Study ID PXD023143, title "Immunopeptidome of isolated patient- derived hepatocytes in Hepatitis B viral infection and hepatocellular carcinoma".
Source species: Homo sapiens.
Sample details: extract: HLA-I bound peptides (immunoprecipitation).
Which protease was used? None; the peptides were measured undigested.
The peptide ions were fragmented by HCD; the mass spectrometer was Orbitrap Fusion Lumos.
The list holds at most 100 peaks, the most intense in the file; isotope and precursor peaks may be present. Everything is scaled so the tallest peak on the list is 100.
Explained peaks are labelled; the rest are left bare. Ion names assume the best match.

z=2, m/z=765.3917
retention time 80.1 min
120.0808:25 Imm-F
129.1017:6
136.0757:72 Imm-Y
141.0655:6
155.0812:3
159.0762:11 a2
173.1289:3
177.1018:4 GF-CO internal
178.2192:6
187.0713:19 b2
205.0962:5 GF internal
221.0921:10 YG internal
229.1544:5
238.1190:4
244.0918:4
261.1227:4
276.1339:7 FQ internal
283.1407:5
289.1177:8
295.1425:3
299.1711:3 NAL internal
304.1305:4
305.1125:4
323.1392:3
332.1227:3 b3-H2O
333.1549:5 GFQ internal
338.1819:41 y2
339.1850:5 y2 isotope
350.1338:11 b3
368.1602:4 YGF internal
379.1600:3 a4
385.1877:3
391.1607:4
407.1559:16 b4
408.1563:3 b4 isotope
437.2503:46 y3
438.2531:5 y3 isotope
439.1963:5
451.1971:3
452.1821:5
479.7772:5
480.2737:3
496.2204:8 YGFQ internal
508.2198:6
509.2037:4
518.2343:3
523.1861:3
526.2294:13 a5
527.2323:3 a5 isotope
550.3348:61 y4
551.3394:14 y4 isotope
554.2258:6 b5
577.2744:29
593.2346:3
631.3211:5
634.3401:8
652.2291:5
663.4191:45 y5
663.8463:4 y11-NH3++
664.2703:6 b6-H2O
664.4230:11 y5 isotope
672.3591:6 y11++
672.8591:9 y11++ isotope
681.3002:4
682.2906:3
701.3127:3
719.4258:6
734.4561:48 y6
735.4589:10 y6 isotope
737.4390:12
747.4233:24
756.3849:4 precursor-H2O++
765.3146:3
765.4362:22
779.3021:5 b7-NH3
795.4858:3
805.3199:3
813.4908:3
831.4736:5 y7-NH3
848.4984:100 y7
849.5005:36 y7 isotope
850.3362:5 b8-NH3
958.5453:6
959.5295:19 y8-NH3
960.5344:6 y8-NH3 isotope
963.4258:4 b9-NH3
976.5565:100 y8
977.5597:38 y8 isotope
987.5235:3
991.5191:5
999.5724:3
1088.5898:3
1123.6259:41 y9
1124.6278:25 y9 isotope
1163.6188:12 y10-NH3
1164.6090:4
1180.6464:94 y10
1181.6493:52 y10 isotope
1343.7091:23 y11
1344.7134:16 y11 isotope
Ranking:
#1 GEYGFQNALIVRY (prob. 99%)
Modifications: none; Mass error: +0.9 ppm; Intensity explained: 81%; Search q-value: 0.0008; Protein's organism: Bos taurus